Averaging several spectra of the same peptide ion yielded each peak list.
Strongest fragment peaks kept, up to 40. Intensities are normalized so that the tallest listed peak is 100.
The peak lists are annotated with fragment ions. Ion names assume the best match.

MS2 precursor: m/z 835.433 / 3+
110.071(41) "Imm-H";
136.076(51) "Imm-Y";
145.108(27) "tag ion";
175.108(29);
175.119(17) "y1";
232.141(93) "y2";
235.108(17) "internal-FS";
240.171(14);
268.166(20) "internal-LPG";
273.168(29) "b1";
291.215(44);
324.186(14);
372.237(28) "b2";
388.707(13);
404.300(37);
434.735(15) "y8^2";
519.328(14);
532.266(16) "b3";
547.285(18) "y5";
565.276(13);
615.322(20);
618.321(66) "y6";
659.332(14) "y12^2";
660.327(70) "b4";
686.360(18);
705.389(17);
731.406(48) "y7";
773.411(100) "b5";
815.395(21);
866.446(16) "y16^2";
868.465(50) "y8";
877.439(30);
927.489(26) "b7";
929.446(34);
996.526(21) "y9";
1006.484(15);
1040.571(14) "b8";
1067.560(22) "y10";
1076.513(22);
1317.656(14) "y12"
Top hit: [+144.1021]-QVC[+57.0215]QLPGLFSYAQHIASIDGR
Assignment confidence: 0.99
Chemical formula: C108[13C]3H174N31[15N]O32S
Cleavages seen: 16 of 20

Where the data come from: Species: Plasmodium falciparum. Fragmentation method: HCD.